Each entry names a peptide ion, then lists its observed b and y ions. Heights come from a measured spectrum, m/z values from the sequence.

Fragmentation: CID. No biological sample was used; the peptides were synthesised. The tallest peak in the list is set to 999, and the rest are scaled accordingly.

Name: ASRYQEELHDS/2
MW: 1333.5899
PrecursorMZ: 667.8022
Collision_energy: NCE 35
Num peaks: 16
315.178 20 b3
358.136 110 y3
471.220 80 y4
478.241 40 b4
510.717 10 y8^2+
557.767 360 b9^2+
600.262 70 y5
606.299 130 b5
615.281 999 b10^2+
632.284 40 y10^2+
729.305 20 y6
735.342 100 b6
864.385 240 b7
977.469 519 b8
1020.427 20 y8
1114.528 20 b9

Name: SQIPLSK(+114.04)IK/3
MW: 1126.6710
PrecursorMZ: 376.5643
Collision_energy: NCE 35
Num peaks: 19
130.602 20 y2^2+
147.113 40 y1
216.098 380 b2
251.671 40 y3^2+
260.197 170 y2
295.187 160 y4^2+
329.182 140 b3
351.729 130 y5^2+
400.255 599 y6^2+
426.235 260 b4
434.748 60 b7^2+
456.797 999 y7^2+
491.290 20 b8^2+
502.335 150 y3
520.827 20 y8^2+
539.319 90 b5
589.367 300 y4
626.351 30 b6
868.489 10 b7

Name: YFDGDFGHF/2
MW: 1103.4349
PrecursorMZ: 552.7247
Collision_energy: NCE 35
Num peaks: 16
166.086 20 y1
303.145 10 y2
311.139 250 b2
360.167 30 y3
426.166 120 b3
470.185 110 b8^2+
471.193 40 y8^2+
483.187 10 b4
507.235 110 y4
598.214 50 b5
622.262 30 y5
679.283 180 y6
745.283 20 b6
794.310 999 y7
939.363 40 b8
941.379 70 y8

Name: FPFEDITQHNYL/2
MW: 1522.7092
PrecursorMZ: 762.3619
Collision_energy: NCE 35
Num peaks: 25
245.128 50 b2
295.165 20 y2
392.197 70 b3
409.208 20 y3
521.239 70 b4
546.267 150 y4
558.261 120 b9^2+
566.767 30 y9^2+
615.283 979 b10^2+
636.266 110 b5
640.301 100 y10^2+
674.326 150 y5
688.828 270 y11^2+
696.815 999 b11^2+
749.350 80 b6
775.373 130 y6
850.398 30 b7
888.457 90 y7
978.457 90 b8
1003.484 130 y8
1115.516 160 b9
1132.527 100 y9
1229.559 50 b10
1279.595 130 y10
1376.648 10 y11

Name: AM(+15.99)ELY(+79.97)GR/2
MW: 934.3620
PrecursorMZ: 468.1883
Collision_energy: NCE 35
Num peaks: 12
175.119 50 y1
219.080 539 b2
232.140 130 y2
348.122 340 b3
359.152 30 y5^2+
432.670 609 y6^2+
461.206 60 b4
475.170 669 y3
588.254 809 y4
704.236 80 b5
717.297 999 y5
761.258 20 b6

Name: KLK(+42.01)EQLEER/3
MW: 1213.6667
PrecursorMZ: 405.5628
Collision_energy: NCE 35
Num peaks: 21
175.119 30 y1
206.650 10 b3^2+
217.106 40 y3^2+
242.186 30 b2
271.171 50 b4^2+
273.648 150 y4^2+
304.162 240 y2
335.200 529 b5^2+
337.677 90 y5^2+
391.742 589 b6^2+
412.292 130 b3
433.204 999 y3
456.263 120 b7^2+
487.251 30 y7^2+
520.785 20 b8^2+
541.334 150 b4
543.793 20 y8^2+
546.288 420 y4
669.393 330 b5
674.347 20 y5
782.477 40 b6

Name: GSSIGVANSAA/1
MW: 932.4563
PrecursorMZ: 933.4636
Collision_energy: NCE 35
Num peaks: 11
362.167 38 y4
433.204 152 y5
501.267 190 b6
532.273 89 y6
572.304 329 b7
589.294 430 y7
686.347 367 b8
702.378 278 y8
773.379 683 b9
789.410 291 y9
844.416 999 b10

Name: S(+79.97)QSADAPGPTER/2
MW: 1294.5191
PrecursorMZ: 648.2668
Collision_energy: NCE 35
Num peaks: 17
296.064 80 b2
304.162 10 y2
328.672 20 y6^2+
383.096 40 b3
454.133 50 b4
502.262 60 y4
559.283 50 y5
564.768 10 y11^2+
569.160 150 b5
640.197 30 b6
656.336 999 y6
727.373 360 y7
794.272 20 b8
842.400 280 y8
913.437 80 y9
1000.469 100 y10
1121.415 20 b11

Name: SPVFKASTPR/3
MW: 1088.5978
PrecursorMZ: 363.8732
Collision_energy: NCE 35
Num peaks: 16
185.092 154 b2
266.148 31 y5^2+
272.172 77 y2
284.160 46 b3
315.684 31 b6^2+
330.195 92 y6^2+
373.219 31 y3
403.730 446 y7^2+
431.229 31 b4
453.264 999 y8^2+
458.250 46 b9^2+
460.251 61 y4
501.790 184 y9^2+
531.289 108 y5
559.324 15 b5
659.383 31 y6